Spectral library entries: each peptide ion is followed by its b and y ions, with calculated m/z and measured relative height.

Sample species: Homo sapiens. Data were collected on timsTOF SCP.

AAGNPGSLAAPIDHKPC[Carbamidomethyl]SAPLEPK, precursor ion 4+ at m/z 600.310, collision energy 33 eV
* 244.166,"922" y2
* 314.146,"1000" b4
* 373.208,"447" y3
* 468.220,"456" b6
* 486.292,"214" y4
* 555.252,"573" b7
* 563.800,"650" y10(2+)
* 583.345,"893" y5
* 654.382,"553" y6
* 668.336,"223" b8
* 689.843,"350" y12(2+)
* 739.373,"223" b9
* 741.414,"447" y7
* 746.385,"718" y13(2+)
* 794.911,"553" y14(2+)
* 830.430,"427" y15(2+)
* 865.948,"524" y16(2+)
* 998.498,"864" y9
* 1126.593,"136" y10

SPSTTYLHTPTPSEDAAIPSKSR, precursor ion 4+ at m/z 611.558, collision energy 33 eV
* 262.151,"183" y2
* 272.124,"213" b3
* 287.669,"340" y5(2+)
* 344.211,"574" y6(2+)
* 390.246,"46" y3
* 444.217,"254" b8(2+)
* 474.219,"254" b5
* 477.278,"431" y4
* 537.283,"335" y10(2+)
* 574.331,"1000" y5
* 593.791,"371" b11(2+)
* 629.325,"56" y12(2+)
* 637.283,"284" b6
* 685.833,"330" b13(2+)
* 687.415,"102" y6
* 728.376,"234" y14(2+)
* 750.367,"198" b7
* 758.452,"203" y7
* 778.899,"325" y15(2+)
* 807.868,"690" b15(2+)
* 829.489,"365" y8
* 843.386,"284" b16(2+)
* 944.516,"96" y9
* 985.503,"391" y18(2+)
* 1186.574,"46" b11

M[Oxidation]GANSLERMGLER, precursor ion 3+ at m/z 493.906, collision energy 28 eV
* 304.162,"365" y2
* 381.208,"593" y6(2+)
* 417.246,"542" y3
* 445.729,"610" y7(2+)
* 474.267,"669" y4
* 502.271,"746" y8(2+)
* 545.787,"1000" y9(2+)
* 602.809,"407" y10(2+)
* 605.308,"610" y5
* 638.327,"788" y11(2+)
* 666.838,"822" y12(2+)

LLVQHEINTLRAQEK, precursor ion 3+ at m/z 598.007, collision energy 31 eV
* 227.175,"582" b2
* 372.722,"1000" y6(2+)
* 454.302,"209" b4
* 474.269,"227" b8(2+)
* 536.809,"791" y9(2+)
* 591.361,"391" b5
* 601.330,"391" y10(2+)
* 631.352,"82" y5
* 669.860,"573" y11(2+)
* 720.404,"91" b6
* 733.889,"418" y12(2+)
* 744.436,"273" y6
* 783.423,"664" y13(2+)
* 839.965,"336" y14(2+)
* 845.484,"382" y7
* 947.531,"418" b8
* 959.527,"354" y8

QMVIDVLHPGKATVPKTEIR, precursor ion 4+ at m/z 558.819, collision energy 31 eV
* 288.203,"386" y2
* 359.175,"83" b3
* 372.224,"655" y6(2+)
* 417.246,"462" y3
* 421.758,"372" y7(2+)
* 507.801,"372" y9(2+)
* 518.293,"572" y4
* 646.388,"621" y5
* 648.885,"1000" y12(2+)
* 743.441,"269" y6
* 842.509,"207" y7